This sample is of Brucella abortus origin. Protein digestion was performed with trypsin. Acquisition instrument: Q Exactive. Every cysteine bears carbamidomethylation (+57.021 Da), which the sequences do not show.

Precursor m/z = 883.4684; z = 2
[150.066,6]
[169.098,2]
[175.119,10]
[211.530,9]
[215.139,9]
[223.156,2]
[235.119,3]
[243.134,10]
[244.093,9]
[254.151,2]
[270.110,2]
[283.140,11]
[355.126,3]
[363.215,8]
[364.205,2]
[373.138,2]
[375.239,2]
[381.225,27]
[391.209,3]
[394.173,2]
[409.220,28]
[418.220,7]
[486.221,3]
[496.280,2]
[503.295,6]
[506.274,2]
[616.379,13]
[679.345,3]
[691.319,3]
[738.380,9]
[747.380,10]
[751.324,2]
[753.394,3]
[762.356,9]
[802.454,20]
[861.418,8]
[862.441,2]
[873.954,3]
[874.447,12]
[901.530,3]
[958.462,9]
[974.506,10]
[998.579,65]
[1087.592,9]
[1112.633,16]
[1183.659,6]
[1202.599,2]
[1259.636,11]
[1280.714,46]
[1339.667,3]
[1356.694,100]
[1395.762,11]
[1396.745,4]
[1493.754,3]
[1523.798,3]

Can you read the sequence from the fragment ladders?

The precursor at m/z 883.4684, charge 2+, has a neutral mass of 1764.922 Da.

y ions: C-terminus first, starting mass water plus a proton (19.018):
y1 175.119: +156.101 = R
y3 375.239: +200.120 = a gap that could be L/I + S, or T + V
y4 503.295: +128.056 = Q
y5 616.379: +113.084 = L/I
y6 802.454: +186.075 = W
y7 901.530: +99.076 = V
y8 998.579: +97.049 = P
y9 1112.633: +114.054 = N
y10 1183.659: +71.026 = A
y11 1280.714: +97.055 = P
y13 1523.798: +243.084 = a gap that could be D + Q, or E + N, or G + W
The last y ion falls 242.13 short of MH+, which corresponds to a gap that could be E + L/I, or K + N

b series | from N-terminus | start H+ (1.007):
b2 243.134: +242.127 = a gap that could be E + L/I, or K + N
b4 486.221: +243.087 = a gap that could be D + Q, or E + N, or G + W

Partial sequence: <242.127><243.087>PANPVWLQ<200.120>R. I and L are not distinguished.

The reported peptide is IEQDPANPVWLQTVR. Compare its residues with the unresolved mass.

IE accounts for the 242.127 gap (calc. 242.127).
QD accounts for the 243.087 gap (calc. 243.086).
TV accounts for the 200.120 gap (calc. 200.116).
Peptide mass: 1764.916 Da (calculated).

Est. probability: 0.99
Identified fragments: y8 = 998.579; y11 = 1280.714; y6 = 802.454; y9 = 1112.633; y5 = 616.379; int(PAN) = 283.140; y1 = 175.119; b2 = 243.134; int(QD) = 244.093; a2 = 215.139; y10 = 1183.659; y4 = 503.295; b4 = 486.221; y7 = 901.530; int(EQD-H2O) = 355.126; y13 = 1523.798; y13-H2O 2+ = 753.394; int(PA) = 169.098; y3 = 375.239; b7-NH3 = 751.324; int(EQD) = 373.138
Probable co-eluting peptide: GTLHPGDILVAGSEWGR, charge 2, m/z 882.96; its peaks: b4 = 409.220; y3 = 418.220; b5 = 506.274; y6 = 691.319; y7 = 762.356; y8 = 861.418; y9 = 974.506; y10 = 1087.592; y12 = 1259.636; y13 = 1356.694; y14 = 1493.754